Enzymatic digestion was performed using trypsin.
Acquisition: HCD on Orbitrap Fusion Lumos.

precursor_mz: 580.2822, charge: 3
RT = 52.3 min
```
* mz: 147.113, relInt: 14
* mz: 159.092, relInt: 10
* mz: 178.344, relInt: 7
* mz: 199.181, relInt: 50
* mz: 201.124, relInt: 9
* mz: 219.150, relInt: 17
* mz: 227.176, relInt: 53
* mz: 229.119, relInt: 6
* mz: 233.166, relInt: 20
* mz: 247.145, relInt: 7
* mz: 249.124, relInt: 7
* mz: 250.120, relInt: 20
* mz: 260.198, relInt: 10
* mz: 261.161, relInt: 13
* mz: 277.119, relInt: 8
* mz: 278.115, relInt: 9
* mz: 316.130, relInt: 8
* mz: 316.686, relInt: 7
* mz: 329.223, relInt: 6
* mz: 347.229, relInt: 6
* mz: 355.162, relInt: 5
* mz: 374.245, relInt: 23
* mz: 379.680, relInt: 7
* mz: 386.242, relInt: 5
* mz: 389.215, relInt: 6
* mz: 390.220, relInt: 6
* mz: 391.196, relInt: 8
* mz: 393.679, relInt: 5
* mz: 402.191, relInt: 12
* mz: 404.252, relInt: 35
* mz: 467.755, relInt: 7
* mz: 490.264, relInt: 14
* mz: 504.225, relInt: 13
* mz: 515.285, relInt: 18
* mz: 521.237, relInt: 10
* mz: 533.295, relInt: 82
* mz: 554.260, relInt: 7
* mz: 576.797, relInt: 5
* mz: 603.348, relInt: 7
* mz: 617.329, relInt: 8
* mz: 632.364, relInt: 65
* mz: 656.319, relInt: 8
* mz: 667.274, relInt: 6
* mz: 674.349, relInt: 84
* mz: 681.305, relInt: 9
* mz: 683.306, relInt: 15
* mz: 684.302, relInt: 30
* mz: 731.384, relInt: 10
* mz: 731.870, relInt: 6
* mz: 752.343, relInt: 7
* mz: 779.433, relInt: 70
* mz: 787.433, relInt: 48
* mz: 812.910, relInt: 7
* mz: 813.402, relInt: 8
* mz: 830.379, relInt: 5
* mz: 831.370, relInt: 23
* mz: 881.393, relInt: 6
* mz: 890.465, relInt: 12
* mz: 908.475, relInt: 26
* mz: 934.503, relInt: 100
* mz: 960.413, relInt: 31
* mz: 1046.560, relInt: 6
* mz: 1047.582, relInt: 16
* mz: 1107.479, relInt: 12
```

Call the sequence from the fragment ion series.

The precursor, m/z 580.2822 with charge state 3+, has neutral mass 1737.825 Da.

y series, read from the C-terminus, starting from water plus a proton (19.018):
y1 147.113: +128.095 = K
y2 260.198: +113.085 = L/I
y3 347.229: +87.031 = S
y4 404.252: +57.023 = G
y5 533.295: +129.043 = E
y6 632.364: +99.069 = V
y7 779.433: +147.069 = F
y8 908.475: +129.042 = E
Final y -> MH+: 830.36 = residues not identified by this step

b ions: N-terminus first, starting mass one proton (1.007):
b2 278.115: +277.108 = perhaps N + Y (order unknown)
b4 521.237: +243.122 = perhaps D + K, or R + S (order unknown)
b5 684.302: +163.065 = Y
b6 831.370: +147.068 = F
b7 960.413: +129.043 = E
b8 1107.479: +147.066 = F

Result: [277.108 Da][243.122 Da]YFEFVEGSLK, incomplete where a mass is shown. Read L as L or I.

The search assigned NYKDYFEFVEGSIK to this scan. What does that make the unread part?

The gap of 277.108 is NY, calculated 277.106.
The gap of 243.122 is KD, calculated 243.122.
Calculated mass 1737.825 Da; observed 1737.825 Da.

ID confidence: high
Explained peaks: 533.295: y5, 779.433: y7, 632.364: y6, 404.252: y4, 960.413: b7, 684.302: b5, 908.475: y8, 831.370: b6, 250.120: a2, 515.285: y5-H2O, 219.150: FV-CO internal, 147.113: y1, 1107.479: b8, 890.465: y8-H2O, 521.237: b4, 260.198: y2, 201.124: SI internal, 278.115: b2, 277.119: FE internal, 247.145: FV internal, 249.124: FE-CO internal, 554.260: KDYF internal, 316.686: y6++, 667.274: b5-NH3, 329.223: y3-H2O, 229.119: VE internal, 347.229: y3, 390.220: y7++, 386.242: y4-H2O